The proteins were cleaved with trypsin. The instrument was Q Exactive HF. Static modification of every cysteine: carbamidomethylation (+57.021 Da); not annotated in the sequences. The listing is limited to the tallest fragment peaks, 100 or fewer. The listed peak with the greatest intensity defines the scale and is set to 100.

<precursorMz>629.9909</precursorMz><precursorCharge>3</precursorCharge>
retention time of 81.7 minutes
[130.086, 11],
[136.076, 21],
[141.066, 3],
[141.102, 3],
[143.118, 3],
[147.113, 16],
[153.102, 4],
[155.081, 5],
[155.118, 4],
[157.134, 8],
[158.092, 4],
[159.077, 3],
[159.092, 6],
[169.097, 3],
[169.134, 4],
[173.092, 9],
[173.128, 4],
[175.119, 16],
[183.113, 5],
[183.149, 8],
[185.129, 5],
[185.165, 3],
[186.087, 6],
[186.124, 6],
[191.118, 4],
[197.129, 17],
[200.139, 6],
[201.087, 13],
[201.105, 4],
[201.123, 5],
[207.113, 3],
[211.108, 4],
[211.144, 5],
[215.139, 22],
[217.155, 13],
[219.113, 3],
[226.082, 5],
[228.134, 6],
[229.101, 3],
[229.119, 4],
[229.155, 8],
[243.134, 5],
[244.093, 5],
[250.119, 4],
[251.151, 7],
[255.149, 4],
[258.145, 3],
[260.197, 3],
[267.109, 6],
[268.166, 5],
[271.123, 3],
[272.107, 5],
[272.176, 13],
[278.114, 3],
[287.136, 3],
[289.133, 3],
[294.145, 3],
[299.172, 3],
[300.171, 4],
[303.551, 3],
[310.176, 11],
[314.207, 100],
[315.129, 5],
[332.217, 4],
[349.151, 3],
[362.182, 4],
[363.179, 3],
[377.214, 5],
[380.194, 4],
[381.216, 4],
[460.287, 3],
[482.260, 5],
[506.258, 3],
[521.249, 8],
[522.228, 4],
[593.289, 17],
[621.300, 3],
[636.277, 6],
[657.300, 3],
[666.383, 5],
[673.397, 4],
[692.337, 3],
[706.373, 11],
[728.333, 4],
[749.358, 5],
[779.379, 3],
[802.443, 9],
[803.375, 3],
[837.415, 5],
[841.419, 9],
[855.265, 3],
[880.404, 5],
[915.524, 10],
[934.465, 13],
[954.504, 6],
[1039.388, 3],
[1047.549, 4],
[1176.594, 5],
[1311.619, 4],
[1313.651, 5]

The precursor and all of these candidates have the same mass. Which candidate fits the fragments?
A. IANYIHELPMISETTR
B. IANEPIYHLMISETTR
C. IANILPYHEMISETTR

A, i.e. IANYIHELPMISETTR. Matched b and y ions stand at 14 for A, 8 for B and 8 for C.

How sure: 99%
Fragment annotation:
mz,ion
175.119,y1
377.214,y3
506.258,y4
593.289,y5
706.373,y6
837.415,y7
934.465,y8
1047.549,y9
1176.594,y10
1313.651,y11
185.129,b2
299.172,b3
841.419,b7
954.504,b8
158.092,y1-NH3
157.134,a2
349.151,internal ANY
362.182,internal IHE-H2O
380.194,internal IHE
136.076,imm(Y)
Probable second peptide in the scan: LGKPVITATQMLDSMQR (3+), giving y4 521.249, y5 636.277, y6 749.358, y7 880.404